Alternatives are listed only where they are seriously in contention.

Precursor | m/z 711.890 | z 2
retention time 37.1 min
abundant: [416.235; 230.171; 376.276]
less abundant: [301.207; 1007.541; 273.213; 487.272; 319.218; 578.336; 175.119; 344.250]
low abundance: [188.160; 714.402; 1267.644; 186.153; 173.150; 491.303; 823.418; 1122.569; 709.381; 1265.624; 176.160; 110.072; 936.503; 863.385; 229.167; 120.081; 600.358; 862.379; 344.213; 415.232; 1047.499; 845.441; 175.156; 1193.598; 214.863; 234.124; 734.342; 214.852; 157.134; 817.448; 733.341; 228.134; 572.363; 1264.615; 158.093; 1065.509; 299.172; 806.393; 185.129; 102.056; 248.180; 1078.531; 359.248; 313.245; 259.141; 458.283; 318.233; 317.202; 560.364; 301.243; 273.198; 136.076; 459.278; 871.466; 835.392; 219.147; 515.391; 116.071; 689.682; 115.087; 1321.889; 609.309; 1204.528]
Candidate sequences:
1. (+229.16)-AN(+0.98)AINMSDK(+229.16), probability 99%
PTMs: a TMT 6/10/11-plex tag on the N-terminus, deamidation on N2 and a TMT 6/10/11-plex tag on K9
Chemical formula: C54[13C]8H105N13[15N]2O20S
Explained intensity: 73%
Bond coverage: 8 of 8
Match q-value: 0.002
Species: Mus musculus
Order not fixed by the main ion series: none
Fragment annotation: [(376.276, "y1"), (491.303, "y2"), (578.336, "y3"), (709.381, "y4"), (823.418, "y5"), (936.503, "y6"), (1007.541, "y7"), (1122.569, "y8"), (301.207, "b1"), (416.235, "b2"), (487.272, "b3"), (600.358, "b4"), (714.402, "b5"), (845.441, "b6"), (1047.499, "b8"), (359.248, "y1-NH3"), (806.393, "y5-NH3"), (273.213, "a1"), (459.278, "a3"), (572.363, "a4"), (817.448, "a6"), (157.134, "int AI-CO"), (185.129, "int AI"), (228.134, "int IN"), (299.172, "int AIN"), (230.171, "cleaved tag")]

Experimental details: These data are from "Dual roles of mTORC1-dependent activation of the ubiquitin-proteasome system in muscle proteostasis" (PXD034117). Taxonomy: Mus musculus. Sample conditions: material: skeletal muscle. Digestion of the proteins employed trypsin. Spectra were acquired on Q Exactive HF.